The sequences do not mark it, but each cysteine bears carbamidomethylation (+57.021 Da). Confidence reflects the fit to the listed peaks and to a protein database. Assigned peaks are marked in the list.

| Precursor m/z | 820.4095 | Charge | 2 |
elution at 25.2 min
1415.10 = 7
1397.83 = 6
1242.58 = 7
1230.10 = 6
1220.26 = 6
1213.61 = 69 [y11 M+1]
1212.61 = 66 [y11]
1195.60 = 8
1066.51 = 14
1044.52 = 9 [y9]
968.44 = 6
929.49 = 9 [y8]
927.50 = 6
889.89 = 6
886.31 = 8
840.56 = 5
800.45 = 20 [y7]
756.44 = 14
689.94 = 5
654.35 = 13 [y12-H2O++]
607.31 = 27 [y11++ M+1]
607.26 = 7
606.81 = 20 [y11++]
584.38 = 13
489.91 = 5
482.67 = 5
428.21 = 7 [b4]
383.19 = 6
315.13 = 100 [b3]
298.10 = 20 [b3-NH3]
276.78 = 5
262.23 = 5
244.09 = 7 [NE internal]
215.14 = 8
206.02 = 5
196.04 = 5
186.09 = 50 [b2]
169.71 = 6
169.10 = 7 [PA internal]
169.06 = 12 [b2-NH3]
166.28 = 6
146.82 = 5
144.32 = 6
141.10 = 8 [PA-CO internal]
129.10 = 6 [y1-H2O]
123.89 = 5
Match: ANEIPADEPAKEEVK
Reliability: strong, 90%
Chemical formula: C70H114N18O27
Precursor mass error: -3.4 ppm
Share of listed intensity explained: 70%
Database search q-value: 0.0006
Protein's organism: Sparus aurata
Stretches of unproven order: A1-N2, P5-A6, P9-K15

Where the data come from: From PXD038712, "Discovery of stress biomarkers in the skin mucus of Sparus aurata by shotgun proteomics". Taxonomy: Sparus aurata. The sample: material: skin mucus; treatment: hypoxia. Digestion: trypsin. The data come from Q Exactive.